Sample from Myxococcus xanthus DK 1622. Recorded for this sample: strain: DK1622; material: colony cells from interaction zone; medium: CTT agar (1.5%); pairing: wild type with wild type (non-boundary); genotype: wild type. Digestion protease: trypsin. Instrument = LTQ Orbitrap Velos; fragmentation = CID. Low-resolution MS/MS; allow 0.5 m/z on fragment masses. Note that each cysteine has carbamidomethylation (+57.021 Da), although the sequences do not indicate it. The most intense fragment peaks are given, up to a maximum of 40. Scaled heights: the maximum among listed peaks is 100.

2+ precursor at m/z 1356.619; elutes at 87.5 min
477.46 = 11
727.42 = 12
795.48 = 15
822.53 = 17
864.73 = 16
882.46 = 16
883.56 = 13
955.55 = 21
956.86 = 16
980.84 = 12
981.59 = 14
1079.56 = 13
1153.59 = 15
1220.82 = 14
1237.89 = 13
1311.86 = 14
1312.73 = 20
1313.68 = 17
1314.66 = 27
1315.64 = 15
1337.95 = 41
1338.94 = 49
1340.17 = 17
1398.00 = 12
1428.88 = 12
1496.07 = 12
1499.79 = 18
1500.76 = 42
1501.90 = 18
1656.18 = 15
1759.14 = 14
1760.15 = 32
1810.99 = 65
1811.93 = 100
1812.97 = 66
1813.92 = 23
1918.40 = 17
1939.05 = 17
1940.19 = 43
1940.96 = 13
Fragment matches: b13 1314.66, y8 822.53, y19^2 956.86, b13 iso1 1315.64, y22^2 1153.59, y26-H2O^2 1311.86
Match: AYGGGVFFQEGSNYGVAGQGPAVHDAR at M+1
Chance of being right: 10%
Runners-up: AYGGGVFFQ[Deamidated]EGSNYGVAGQGPAVHDAR (5%); AYGGGVFFQEGSNYGVAGQ[Deamidated]GPAVHDAR (5%); another sequence or form (80%)